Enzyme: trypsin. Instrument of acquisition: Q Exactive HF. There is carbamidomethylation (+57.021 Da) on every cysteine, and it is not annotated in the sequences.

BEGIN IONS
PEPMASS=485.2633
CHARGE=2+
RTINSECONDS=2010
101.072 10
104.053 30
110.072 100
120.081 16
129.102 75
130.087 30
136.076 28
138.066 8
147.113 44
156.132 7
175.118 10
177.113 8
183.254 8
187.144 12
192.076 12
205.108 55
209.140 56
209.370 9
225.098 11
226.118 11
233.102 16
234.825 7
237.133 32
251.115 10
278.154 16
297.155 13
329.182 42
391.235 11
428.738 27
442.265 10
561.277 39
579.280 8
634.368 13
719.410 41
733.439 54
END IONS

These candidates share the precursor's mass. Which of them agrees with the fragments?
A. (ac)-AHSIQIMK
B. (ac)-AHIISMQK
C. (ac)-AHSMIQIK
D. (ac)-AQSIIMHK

Chosen: A ((ac)-AHSIQIMK). The b and y ions that match come to 8 for A, 4 for B, 4 for C and 2 for D.

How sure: 85%
Marked peaks: 147.11 = y1, 278.15 = y2, 391.24 = y3, 719.41 = y6, 428.74 = y7++, 251.12 = b2, 226.12 = b4++, 579.28 = b5, 129.10 = y1-H2O, 130.09 = y1-NH3, 233.10 = b2-H2O, 561.28 = b5-H2O, 225.10 = int. HS, 329.18 = int. SIQ, 442.27 = int. SIQI, 101.07 = imm Q, 104.05 = imm M, 110.07 = imm H